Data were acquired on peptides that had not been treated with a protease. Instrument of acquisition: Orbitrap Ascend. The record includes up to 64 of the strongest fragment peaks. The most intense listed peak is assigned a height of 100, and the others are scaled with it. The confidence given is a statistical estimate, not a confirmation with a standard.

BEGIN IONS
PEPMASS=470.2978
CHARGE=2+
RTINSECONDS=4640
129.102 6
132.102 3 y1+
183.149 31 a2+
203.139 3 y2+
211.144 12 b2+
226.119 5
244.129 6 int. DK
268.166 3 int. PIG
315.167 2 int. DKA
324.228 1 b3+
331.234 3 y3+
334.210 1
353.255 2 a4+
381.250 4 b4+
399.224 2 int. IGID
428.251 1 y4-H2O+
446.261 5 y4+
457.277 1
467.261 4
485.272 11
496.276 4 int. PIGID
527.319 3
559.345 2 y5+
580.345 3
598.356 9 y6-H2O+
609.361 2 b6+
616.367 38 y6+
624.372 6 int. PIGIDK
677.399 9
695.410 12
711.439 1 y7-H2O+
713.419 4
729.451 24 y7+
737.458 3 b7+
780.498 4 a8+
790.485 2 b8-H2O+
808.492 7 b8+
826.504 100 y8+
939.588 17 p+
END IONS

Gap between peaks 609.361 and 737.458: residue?
The difference is 128.097, which corresponds to lysine (K), residue mass 128.095.

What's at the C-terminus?
The residue is leucine or isoleucine (L/I).

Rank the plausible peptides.
IPIGIDKAL, 0.99

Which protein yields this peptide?
Peptidyl-prolyl cis-trans isomerase FKBP5 (FKBP5, Q13451), residues 198 to 206.

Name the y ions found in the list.
y1, y2, y3, y4, y5, y6, y7 and y8.

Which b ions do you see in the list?
b2, b3, b4, b6, b7 and b8.

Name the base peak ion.
The m/z 826.504 peak is y8+, meaning the last 8 residues (PIGIDKAL), charge 1+.